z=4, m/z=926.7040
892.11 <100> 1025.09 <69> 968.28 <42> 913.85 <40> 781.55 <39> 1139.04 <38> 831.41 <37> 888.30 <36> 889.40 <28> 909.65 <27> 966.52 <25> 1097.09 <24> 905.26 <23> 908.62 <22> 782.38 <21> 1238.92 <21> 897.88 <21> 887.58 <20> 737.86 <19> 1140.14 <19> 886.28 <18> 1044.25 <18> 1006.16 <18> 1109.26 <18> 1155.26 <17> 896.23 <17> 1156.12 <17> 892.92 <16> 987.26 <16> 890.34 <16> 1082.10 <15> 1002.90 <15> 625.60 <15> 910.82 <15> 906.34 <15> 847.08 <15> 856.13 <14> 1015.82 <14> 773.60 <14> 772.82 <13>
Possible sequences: unknown
Neutral mass: 3702.787 Da

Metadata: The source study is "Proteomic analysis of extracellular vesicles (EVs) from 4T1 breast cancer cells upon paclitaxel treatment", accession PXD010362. The sample was prepared from Mus musculus. The study asks how chemotherapy changes the protein cargo of extracellular vesicles released by mouse 4T1 breast cancer cells. Cells were treated for 72 h with paclitaxel or its vehicle, cremophor, and EVs were isolated by ultracentrifugation for proteomics. Two acquisition batches each hold paired paclitaxel and vehicle samples. Sample conditions: strain: 4T1; material: extracellular vesicles; treatment: vehicle (cremophor); time: 72 h; medium: EV-depleted medium with 5% FBS. The instrument used was LTQ Orbitrap Elite. Fragment tolerance: 0.5 m/z.